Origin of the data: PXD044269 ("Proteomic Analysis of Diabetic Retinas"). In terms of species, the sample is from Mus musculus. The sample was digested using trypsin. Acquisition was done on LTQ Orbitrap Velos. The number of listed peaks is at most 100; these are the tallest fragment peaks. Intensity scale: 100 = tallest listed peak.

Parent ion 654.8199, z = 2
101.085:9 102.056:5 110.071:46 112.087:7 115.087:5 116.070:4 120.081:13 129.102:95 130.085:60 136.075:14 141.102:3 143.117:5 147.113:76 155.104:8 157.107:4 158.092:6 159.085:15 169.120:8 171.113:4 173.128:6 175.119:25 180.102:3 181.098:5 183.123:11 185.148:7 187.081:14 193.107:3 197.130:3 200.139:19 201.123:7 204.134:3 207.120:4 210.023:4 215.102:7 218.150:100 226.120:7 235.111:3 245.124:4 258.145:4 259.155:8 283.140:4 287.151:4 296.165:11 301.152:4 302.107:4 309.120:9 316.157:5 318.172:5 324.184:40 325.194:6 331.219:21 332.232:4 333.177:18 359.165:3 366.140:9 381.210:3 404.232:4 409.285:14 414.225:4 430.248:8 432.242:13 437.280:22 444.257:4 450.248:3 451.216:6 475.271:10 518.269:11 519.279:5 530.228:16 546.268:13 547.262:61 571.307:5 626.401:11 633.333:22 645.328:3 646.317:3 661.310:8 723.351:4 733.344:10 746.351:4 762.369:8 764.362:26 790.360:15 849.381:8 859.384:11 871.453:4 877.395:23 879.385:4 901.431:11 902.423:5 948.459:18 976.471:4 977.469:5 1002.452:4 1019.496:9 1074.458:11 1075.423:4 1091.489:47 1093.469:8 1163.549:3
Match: RFQDWGSVDAK
P(correct): 99%
Modifications: none | Chemical formula: C58H85N17O18 | Precursor mass error: -0.5 ppm | Share of listed intensity explained: 48% | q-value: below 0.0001 | From protein: Gamma-crystallin C (Crygc, Q61597) | Residues: 153-163 | Taxon: Mus musculus | Precursor neutral mass: 1307.625 Da
What each peak is: 218.150 -> y(2); 129.102 -> y(1)-H2O; 147.113 -> y(1); 547.262 -> b(4); 130.085 -> y(1)-NH3; 1091.489 -> b(9); 877.395 -> b(7); 200.139 -> y(2)-H2O; 333.177 -> y(3); 530.228 -> b(4)-NH3; 790.360 -> b(6); 120.081 -> F immonium; 859.384 -> b(7)-H2O; 1074.458 -> b(9)-NH3; 733.344 -> b(5); 762.369 -> y(7); 201.123 -> y(2)-NH3; 112.087 -> R-NH3 immonium; 519.279 -> y(5); 977.469 -> b(8) M+1; 287.151 -> b(2)-NH3; 414.225 -> b(3)-H2O; 976.471 -> b(8)